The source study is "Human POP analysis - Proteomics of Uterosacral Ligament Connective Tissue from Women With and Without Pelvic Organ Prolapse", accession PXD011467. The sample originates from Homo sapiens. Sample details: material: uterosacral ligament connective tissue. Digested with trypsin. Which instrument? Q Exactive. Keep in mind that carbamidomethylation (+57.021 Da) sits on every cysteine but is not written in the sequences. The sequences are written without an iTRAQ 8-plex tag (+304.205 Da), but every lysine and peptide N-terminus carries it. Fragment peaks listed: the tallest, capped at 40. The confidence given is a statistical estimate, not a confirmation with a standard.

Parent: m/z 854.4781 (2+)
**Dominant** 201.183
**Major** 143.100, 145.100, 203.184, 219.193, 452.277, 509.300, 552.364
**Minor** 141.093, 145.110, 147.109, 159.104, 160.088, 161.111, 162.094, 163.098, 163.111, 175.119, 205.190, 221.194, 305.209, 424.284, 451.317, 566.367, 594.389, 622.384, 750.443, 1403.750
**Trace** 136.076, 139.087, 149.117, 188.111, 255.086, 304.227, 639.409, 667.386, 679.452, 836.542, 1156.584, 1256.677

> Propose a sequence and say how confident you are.
FGLQYQDTK
Conf.: very strong

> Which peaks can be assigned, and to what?
Y immonium: 136.076
tag ion: 305.209
a1+: 424.284
y1+: 451.317
b1+: 452.277
b2+: 509.300
y2+: 552.364
a3+: 594.389
b3+: 622.384
y3+: 667.386
b4+: 750.443
b7+: 1156.584
y8+: 1256.677

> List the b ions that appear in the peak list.
b1, b2, b3, b4 and b7.

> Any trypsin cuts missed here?
No.